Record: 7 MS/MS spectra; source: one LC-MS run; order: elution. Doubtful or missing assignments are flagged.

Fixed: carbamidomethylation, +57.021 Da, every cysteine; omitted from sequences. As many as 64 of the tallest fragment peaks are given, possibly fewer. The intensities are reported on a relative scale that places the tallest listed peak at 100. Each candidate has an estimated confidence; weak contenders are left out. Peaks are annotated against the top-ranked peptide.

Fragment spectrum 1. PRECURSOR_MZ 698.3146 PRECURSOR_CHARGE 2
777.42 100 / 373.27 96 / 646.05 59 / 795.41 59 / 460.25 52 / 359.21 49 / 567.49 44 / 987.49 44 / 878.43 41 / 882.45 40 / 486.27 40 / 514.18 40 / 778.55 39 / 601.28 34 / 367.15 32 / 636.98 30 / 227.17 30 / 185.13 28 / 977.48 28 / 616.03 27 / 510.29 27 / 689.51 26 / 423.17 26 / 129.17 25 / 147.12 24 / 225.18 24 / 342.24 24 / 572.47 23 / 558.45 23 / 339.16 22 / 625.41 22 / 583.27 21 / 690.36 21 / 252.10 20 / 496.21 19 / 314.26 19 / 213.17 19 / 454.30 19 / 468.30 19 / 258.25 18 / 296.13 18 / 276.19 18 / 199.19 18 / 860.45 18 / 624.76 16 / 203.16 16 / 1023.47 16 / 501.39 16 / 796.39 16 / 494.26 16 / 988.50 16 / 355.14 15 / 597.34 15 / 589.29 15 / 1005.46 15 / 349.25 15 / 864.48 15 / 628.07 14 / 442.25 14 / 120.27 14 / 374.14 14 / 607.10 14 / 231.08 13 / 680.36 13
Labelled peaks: y3 = 373.27, y7 = 795.41, y4 = 460.25, b4-H2O = 359.21, y11(2+) = 567.49, y8 = 882.45, b5 = 514.18, b6 = 601.28, y9(2+) = 510.29, prec-H2O(2+) = 689.51, y1-H2O = 129.17, y1 = 147.12, b6-H2O = 583.27, b5-H2O = 496.21, y2 = 276.19, y12(2+) = 624.76, b10 = 1023.47, y7 M+1 = 796.39, y5 = 597.34, b10-H2O = 1005.46, a4 = 349.25, y3 M+1 = 374.14, y6-H2O or b7-H2O = 680.36
Top hit: FN(deam)GGHSPTHSPEK (98%)
Mass error: -4.9 ppm | Backbone bonds with an ion: 10 of 12 | Stretches of unproven order: P7-T8

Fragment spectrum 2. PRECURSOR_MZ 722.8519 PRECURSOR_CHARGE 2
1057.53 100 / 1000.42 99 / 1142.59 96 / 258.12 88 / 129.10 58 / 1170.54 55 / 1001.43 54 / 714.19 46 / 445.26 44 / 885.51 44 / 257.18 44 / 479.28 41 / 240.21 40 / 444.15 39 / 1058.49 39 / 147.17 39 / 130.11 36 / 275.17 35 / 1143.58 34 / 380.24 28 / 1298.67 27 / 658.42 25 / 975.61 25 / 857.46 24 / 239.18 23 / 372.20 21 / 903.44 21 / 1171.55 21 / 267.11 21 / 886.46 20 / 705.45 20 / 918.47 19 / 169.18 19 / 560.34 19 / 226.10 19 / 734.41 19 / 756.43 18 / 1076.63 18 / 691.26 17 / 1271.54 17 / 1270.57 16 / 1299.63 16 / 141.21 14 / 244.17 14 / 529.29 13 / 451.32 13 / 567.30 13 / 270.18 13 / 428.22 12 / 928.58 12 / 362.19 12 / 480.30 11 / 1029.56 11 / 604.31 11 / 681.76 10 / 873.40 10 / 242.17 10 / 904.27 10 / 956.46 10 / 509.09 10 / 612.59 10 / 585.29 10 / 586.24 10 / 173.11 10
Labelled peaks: b10 = 1057.53, b9 = 1000.42, y1-H2O = 129.10, b11 = 1170.54, prec-H2O(2+) = 714.19, y4 = 445.26, b8 = 885.51, y2-H2O = 257.18, b4 = 444.15, b10 M+1 = 1058.49, y1 = 147.17, y2 = 275.17, b12 = 1298.67, b11 M+1 = 1171.55, b8 M+1 = 886.46, y5 = 560.34, b7 = 756.43, b12 M+1 = 1299.63, b2-H2O = 141.21, b10(2+) = 529.29, b3-H2O = 270.18, y4-NH3 = 428.22
Top hit: TGERPSQEN(deam)GIQK (99%)
Mass error: -4.2 ppm | Backbone bonds with an ion: 7 of 12 | Stretches of unproven order: T1-R4, P5-Q7

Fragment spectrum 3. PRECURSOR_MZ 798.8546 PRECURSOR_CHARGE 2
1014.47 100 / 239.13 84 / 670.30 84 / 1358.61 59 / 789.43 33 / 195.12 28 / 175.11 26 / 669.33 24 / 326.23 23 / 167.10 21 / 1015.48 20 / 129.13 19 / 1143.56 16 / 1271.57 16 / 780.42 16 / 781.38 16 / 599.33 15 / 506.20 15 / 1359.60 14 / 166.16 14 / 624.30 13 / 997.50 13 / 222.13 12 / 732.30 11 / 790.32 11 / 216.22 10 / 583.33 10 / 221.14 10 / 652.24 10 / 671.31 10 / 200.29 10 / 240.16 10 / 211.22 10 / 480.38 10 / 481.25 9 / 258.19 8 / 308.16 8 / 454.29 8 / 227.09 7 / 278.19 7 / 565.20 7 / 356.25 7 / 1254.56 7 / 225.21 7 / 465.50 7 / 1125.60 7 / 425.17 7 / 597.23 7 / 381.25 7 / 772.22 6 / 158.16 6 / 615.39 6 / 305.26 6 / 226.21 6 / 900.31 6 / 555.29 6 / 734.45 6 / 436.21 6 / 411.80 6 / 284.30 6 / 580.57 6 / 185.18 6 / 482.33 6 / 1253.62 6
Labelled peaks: y9 = 1014.47, b2 = 239.13, y12 = 1358.61, y7 = 789.43, y1 = 175.11, b3 = 326.23, y9 M+1 = 1015.48, y10 = 1143.56, y11 = 1271.57, y4 = 506.20, y12 M+1 = 1359.60, y9-NH3 = 997.50, b2-NH3 = 222.13, y6 = 732.30, b5 = 583.33, b2-H2O = 221.14, a6 = 652.24, a2 = 211.22, b3-H2O = 308.16, b4 = 454.29, b5-H2O = 565.20, y11-NH3 = 1254.56, y10-H2O = 1125.60, y1-NH3 = 158.16, y8-NH3 = 900.31, a5 = 555.29, b4-H2O = 436.21, y11-H2O = 1253.62
Top hit: THSQEPQGPEAMER (99%)
Mass error: -3.2 ppm | Backbone bonds with an ion: 8 of 13 | Peptide ends: one end was not made by the enzyme | Stretches of unproven order: T1-H2, P6-Q7, P9-E10, A11-E13

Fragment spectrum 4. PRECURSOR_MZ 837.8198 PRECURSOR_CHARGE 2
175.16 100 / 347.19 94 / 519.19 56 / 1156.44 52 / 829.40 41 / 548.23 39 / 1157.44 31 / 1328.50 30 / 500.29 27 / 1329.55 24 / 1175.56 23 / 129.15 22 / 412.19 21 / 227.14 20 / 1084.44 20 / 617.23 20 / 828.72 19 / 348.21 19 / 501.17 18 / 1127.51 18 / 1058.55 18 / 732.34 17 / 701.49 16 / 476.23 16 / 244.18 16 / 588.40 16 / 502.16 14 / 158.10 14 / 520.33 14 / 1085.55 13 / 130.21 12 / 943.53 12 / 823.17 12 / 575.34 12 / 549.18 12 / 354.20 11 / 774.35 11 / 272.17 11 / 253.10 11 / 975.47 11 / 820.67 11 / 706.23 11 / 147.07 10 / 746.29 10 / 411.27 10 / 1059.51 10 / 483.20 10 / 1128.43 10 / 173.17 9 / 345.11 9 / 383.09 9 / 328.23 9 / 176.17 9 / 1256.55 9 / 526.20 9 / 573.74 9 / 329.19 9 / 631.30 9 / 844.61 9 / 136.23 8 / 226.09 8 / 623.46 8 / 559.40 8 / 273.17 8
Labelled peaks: no assignments
Top hit: no peptide assigned

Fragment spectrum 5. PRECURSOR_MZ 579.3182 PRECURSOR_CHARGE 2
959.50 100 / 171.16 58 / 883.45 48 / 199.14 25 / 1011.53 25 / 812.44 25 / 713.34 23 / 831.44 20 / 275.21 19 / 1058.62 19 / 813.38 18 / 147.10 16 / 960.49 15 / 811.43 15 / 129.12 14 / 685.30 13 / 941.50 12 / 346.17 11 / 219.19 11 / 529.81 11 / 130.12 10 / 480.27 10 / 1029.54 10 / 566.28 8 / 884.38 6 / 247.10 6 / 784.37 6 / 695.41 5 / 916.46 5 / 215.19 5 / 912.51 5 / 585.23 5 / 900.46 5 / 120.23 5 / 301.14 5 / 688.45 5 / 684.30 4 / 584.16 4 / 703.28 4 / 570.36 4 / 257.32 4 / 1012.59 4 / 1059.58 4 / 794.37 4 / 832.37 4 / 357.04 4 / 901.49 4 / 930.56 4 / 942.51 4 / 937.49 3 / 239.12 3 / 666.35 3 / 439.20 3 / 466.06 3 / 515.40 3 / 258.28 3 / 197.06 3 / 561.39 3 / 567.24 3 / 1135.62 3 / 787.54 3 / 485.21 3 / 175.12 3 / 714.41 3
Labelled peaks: y8 = 959.50, a2 = 171.16, b8 = 883.45, b2 = 199.14, b9 = 1011.53, y7 = 812.44, y6 = 713.34, y2 = 275.21, y9 = 1058.62, y1 = 147.10, y8 M+1 = 960.49, y1-H2O = 129.12, y8-H2O = 941.50, b3 = 346.17, y9(2+) = 529.81, y8(2+) = 480.27, y5 = 566.28, b8 M+1 = 884.38, y6-H2O = 695.41, F immonium = 120.23, prec-H2O(2+) = 570.36, b9 M+1 = 1012.59, y9 M+1 = 1059.58, y7-H2O = 794.37, y5 M+1 = 567.24, y6 M+1 = 714.41
Top hit: VVFVFGPDKK + a sodium ion in place of a proton (+21.982 Da) (site open) (90%)

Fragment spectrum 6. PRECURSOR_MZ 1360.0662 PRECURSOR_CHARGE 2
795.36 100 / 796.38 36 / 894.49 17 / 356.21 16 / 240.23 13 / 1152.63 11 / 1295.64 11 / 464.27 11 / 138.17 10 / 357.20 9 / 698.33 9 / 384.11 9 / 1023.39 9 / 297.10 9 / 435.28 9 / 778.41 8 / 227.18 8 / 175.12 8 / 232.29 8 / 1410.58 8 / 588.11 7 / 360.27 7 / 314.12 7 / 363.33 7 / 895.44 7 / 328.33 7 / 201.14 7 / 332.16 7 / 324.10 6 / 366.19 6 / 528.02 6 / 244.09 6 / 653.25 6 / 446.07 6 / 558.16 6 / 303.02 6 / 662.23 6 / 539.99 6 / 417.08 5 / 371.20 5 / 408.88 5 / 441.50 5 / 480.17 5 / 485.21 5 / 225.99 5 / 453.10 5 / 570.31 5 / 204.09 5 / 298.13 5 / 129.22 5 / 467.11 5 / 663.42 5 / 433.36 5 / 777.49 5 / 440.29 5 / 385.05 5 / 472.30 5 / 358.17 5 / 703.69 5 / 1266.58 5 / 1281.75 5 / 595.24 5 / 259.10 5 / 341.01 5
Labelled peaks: y7 = 795.36, y7 M+1 = 796.38, y8 = 894.49, b2-H2O = 240.23, y10 = 1152.63, y4 = 464.27, y6 = 698.33, b4-H2O = 384.11, y9 = 1023.39, b3-H2O = 297.10, y7-NH3 = 778.41, y1 = 175.12, y2 = 232.29, y12 = 1410.58, y3 = 363.33, y8 M+1 = 895.44, b6-H2O = 558.16, b5-NH3 = 472.30, y11 = 1281.75
Top hit: EQGSSSSAEASGTEEEEEVPSFTMGR picked at isotope +1 (90%)
Backbone bonds with an ion: 11 of 25 | Stretches of unproven order: E1-E14, S21-F22

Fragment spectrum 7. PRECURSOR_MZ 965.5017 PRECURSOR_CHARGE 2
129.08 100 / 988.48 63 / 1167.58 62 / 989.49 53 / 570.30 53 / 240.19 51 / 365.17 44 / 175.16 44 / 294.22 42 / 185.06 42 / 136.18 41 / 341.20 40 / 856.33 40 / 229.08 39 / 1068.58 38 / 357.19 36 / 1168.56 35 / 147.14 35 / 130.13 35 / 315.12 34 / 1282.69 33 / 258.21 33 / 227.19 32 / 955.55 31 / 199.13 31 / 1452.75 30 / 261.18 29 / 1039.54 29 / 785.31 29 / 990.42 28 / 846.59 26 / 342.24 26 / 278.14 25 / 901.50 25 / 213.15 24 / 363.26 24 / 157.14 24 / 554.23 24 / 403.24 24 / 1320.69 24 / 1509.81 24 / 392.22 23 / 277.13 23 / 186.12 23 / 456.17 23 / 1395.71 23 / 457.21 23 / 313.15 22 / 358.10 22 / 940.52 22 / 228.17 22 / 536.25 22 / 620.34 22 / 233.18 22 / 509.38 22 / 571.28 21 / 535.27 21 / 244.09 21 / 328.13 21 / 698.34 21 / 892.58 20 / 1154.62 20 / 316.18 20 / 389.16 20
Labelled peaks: no assignments
Top hit: no peptide assigned

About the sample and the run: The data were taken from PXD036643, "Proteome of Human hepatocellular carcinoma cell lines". Biological source: Homo sapiens. Recorded for this sample: run type: fraction series; strain: HCCLM3; material: cultured cells; health: hepatocellular carcinoma; medium: DMEM with 10% fetal bovine serum; extract: whole-cell lysate tryptic peptides, high-pH reversed-phase fractionated; fraction: 1. The sample was digested using trypsin. The spectra come from Q Exactive HF, and fragmentation was by HCD. Fragment masses are of low resolution, good to about 0.5 m/z.